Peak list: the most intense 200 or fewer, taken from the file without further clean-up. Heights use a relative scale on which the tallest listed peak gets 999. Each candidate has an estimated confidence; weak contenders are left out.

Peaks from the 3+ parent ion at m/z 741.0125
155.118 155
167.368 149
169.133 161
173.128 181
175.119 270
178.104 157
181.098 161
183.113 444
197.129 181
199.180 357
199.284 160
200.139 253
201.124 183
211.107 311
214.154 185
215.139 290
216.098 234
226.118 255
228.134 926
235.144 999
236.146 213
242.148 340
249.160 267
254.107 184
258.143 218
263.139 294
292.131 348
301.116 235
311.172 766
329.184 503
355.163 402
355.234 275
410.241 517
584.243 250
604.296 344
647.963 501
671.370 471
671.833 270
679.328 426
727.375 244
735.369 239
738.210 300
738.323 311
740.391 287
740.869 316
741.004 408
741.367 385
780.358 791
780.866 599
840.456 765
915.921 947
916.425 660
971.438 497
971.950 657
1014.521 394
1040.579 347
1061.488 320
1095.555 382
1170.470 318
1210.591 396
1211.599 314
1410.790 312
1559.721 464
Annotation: {"235.14": "a2", "915.92": "y17 2+", "780.36": "y14 2+", "311.17": "internal-AKE-H2O", "916.43": "y17 2+ M+1", "780.87": "y14 2+ M+1", "329.18": "internal-AKE", "971.44": "y18-NH3 2+", "1559.72": "y14", "679.33": "y12 2+", "1210.59": "y11", "1095.56": "y10", "1061.49": "y19 2+", "1211.60": "y11 M+1", "263.14": "b2", "301.12": "internal-QGD", "258.14": "internal-ASV", "236.15": "a2 M+1"}
Top hit: VYQGDVSDFDTAKEMMASVK (0.90)
Chemical formula: C95H149N23O34S2
Calculated monoisotopic mass: 2220.0079 Da
Intensity explained: 38%
Backbone bonds with an ion: 7 of 19
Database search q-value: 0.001
Protein: 3-oxoacyl-[acyl-carrier-protein] reductase (fabG, B0MI41)
Protein positions: 58-77
Species: Anaerostipes caccae
Precursor neutral mass: 2220.016 Da
Residues whose order the peaks leave open: G4-V6, S7-D8, T11-K20

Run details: The study's record names Anaerostipes caccae and Pseudoramibacter alactolyticus. Protein cleavage by trypsin. Instrument: Q Exactive (fragmentation by HCD).